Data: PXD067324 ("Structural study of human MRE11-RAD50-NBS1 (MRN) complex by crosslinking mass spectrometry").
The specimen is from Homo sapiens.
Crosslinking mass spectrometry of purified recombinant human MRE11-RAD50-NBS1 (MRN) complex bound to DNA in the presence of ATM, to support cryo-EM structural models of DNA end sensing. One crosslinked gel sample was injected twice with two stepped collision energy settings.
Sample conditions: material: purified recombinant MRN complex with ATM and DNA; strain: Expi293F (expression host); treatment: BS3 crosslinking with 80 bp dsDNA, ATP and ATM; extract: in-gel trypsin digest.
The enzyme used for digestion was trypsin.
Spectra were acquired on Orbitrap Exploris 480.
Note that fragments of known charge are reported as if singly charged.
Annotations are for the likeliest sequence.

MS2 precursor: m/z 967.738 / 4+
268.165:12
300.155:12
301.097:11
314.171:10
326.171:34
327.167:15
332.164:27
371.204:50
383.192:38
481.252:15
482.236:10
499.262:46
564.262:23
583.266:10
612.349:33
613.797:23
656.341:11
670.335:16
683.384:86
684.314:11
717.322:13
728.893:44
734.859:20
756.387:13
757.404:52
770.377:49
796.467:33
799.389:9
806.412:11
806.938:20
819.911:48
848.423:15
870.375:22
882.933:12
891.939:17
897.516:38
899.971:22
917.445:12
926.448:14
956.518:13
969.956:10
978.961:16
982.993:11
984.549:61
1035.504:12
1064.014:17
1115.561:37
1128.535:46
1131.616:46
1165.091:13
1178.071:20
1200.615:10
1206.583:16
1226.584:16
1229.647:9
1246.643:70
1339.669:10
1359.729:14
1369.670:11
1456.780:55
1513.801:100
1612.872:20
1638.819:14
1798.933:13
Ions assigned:
  1513.80 y14
  683.38 y6
  1246.64 y11
  984.55 y9
  1456.78 y13
  757.40 y14²⁺
  371.20 y3
  770.38 b14²⁺
  819.91 b15²⁺
  1128.54 b21²⁺
  499.26 y4
  1131.62 y10
  728.89 y13²⁺
  383.19 int. EVGP
  897.52 y8
  1115.56 y21²⁺
  326.17 int. PID
  612.35 y5
  796.47 y7
  332.16 b3
  564.26 b10²⁺
  613.80 b11²⁺
  899.97 y17²⁺
  870.38 b8
  1612.87 y15
  1178.07 b22²⁺
  806.94 y15²⁺
  734.86 b13²⁺
  1064.01 b20²⁺
  891.94 b17²⁺
  670.34 b12²⁺
  978.96 b18²⁺
  1206.58 b23²⁺
  1226.58 b11
  481.25 y4-H2O
  848.42 b16²⁺
  1359.73 y12
  1638.82 b15
  1165.09 y22²⁺
  956.52 y18²⁺
  1798.93 y17
  300.16 int. EAV
  882.93 b17-H2O²⁺
  1035.50 b19²⁺
  268.17 b3-CH4SO
  684.31 b6
  583.27 b5
  969.96 b18-H2O²⁺
  314.17 int. LEA
  482.24 y4-NH3
  1200.62 y23²⁺
  1339.67 b12
Hits:
1. M[Oxidation]AINHTGEKEVLEAVGSC[Propionamide]LGEVGPIDFSTIAIQHSK	80%
2. MAINH[Oxidation]TGEKEVLEAVGSC[Propionamide]LGEVGPIDFSTIAIQHSK	10%
The site of the modification is ambiguous.
Protein: Serine-protein kinase ATM (ATM, Q13315)